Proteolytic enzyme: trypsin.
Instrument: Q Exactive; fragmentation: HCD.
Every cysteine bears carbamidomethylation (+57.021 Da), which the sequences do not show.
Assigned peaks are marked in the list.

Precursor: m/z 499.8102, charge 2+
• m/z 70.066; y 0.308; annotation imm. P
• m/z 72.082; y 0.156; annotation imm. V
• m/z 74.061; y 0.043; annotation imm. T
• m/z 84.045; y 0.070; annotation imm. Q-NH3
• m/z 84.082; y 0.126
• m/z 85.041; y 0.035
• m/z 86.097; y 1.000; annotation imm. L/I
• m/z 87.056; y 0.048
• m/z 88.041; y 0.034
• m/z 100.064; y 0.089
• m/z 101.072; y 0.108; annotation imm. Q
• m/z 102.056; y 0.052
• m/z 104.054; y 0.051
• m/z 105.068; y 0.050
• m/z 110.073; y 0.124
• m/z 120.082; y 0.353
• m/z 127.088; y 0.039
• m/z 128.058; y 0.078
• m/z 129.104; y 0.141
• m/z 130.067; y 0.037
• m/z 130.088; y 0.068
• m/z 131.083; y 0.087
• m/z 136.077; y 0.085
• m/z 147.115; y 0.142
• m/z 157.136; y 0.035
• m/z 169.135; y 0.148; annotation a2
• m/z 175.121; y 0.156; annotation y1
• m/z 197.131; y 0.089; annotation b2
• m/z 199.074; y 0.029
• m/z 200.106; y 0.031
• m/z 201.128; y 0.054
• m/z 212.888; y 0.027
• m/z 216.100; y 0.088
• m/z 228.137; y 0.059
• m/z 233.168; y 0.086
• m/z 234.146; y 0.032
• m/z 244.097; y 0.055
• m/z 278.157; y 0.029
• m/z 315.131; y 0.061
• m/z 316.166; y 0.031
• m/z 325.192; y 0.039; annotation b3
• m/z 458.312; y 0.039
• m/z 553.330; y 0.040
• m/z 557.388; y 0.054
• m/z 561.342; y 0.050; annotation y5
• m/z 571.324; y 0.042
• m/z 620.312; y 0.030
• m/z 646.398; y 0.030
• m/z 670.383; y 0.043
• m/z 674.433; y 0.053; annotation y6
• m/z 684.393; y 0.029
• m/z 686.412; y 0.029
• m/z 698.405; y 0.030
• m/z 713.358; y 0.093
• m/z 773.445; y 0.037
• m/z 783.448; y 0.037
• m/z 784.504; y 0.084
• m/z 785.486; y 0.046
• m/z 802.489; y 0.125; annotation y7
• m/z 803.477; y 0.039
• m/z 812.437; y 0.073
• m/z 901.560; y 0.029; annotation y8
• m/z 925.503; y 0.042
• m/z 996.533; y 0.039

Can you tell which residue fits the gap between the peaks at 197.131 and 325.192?
Spacing 128.061 -> glutamine (Q), residue mass 128.059.

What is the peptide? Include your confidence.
{"PVQLTTALR": 0.99}

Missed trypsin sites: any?
Missed cleavages: none.

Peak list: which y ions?
y1, y5, y6, y7 and y8.

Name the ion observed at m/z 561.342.
m/z 561.342 is assigned as y5, that is, the last 5 residues (TTALR), charge 1+.

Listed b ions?
b2 and b3.